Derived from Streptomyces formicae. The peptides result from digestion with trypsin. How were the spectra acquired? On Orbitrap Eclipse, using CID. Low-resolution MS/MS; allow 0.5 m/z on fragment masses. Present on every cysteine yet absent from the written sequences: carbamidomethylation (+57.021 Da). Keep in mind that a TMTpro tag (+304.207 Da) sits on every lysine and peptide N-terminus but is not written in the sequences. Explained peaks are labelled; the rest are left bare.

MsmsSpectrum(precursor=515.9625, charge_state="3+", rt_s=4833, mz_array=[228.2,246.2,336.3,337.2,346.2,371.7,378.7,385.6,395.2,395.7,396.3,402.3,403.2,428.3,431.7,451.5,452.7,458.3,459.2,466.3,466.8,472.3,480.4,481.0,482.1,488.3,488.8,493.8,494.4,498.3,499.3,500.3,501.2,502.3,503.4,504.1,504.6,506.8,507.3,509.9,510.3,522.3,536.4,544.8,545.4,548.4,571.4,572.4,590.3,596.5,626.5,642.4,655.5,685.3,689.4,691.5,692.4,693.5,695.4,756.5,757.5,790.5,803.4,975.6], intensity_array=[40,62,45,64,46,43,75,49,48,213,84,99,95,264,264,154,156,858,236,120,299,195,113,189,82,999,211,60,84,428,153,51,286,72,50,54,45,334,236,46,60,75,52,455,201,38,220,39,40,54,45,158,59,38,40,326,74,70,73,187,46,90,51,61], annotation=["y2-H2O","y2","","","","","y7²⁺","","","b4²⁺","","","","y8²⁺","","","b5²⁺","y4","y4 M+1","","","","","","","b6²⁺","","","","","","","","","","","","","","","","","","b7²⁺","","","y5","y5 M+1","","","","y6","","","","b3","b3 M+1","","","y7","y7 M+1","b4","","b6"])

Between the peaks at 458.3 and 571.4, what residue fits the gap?
The spacing of 113.1 matches leucine or isoleucine (L/I), whose residue mass is 113.1.

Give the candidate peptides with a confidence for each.
WTVVNALPDAR - high

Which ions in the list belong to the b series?
b3, b4, b5, b6 and b7.

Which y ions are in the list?
y2, y4, y5, y6, y7 and y8.

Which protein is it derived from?
Alkyl hydroperoxide reductase E (KY5_2445c, A0A291Q7J0), residues 133 to 143.

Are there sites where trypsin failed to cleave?
None.